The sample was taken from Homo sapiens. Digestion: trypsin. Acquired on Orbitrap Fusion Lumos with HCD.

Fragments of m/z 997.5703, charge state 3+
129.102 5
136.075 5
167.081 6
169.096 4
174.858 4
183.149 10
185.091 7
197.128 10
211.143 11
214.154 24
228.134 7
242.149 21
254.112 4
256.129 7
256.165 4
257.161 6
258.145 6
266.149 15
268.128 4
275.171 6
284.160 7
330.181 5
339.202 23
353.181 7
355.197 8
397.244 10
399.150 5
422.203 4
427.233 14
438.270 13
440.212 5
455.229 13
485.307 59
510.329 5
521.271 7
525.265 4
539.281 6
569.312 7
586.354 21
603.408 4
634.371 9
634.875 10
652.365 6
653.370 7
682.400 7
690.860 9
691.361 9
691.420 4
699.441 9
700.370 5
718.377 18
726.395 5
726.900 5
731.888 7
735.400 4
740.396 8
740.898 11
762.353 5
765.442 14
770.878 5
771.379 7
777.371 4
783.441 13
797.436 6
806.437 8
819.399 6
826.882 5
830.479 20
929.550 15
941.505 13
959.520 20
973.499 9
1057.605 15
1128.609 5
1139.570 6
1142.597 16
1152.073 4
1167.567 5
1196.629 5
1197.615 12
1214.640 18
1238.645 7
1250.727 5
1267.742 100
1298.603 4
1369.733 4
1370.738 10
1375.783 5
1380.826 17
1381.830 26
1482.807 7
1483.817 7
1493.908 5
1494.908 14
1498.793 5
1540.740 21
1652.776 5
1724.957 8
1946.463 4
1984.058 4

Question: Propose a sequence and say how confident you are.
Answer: QLPEKYSLPASPSVILPIQVMLTPLQK
Match confidence: 99%

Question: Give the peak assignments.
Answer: y(1)-H2O = 129.102; immonium Y = 136.075; internal-SP-H2O = 167.081; internal-PA = 169.096; internal-LP-CO = 183.149; internal-SP = 185.091; internal-LP = 211.143; a(2) = 214.154; internal-QV = 228.134; b(2) = 242.149; internal-PAS = 256.129; y(2)-H2O = 257.161; y(2)-NH3 = 258.145; internal-PSV-H2O = 266.149; y(2) = 275.171; internal-PSV = 284.160; b(3) = 339.202; internal-PASP = 353.181; internal-PEK = 355.197; internal-PSVI = 397.244; internal-PIQV = 438.270; internal-PASPS = 440.212; y(4) = 485.307; internal-PSVIL = 510.329; internal-PASPSV = 539.281; internal-PIQVM = 569.312; y(5) = 586.354; y(11)++ = 634.371; y(11)++ 13C = 634.875; b(13)-H2O++ = 690.860; b(13)-H2O++ 13C = 691.361; y(6) = 699.441; internal-PEKYSL = 718.377; b(14)-H2O++ = 740.396; b(14)-H2O++ 13C = 740.898; b(15)-NH3++ = 797.436; y(7) = 830.479; y(8) = 929.550; b(8)-H2O = 941.505; b(8) = 959.520; y(9) = 1057.605; b(11)-H2O = 1196.629; b(11)-NH3 = 1197.615; b(11) = 1214.640; y(11)-NH3 = 1250.727; y(11) = 1267.742; y(12) = 1380.826; y(12) 13C = 1381.830; y(13) = 1493.908

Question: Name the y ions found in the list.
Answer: y2, y4, y5, y6, y7, y8, y9, y11, y12 and y13.

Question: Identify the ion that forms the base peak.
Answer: The ion y(11) accounts for m/z 1267.742: the last 11 residues (PIQVMLTPLQK), charge 1+.

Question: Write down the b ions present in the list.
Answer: b2, b3, b8 and b11.

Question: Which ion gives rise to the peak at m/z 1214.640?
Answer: m/z 1214.640 = b(11); the first 11 residues (QLPEKYSLPAS), charge 1+.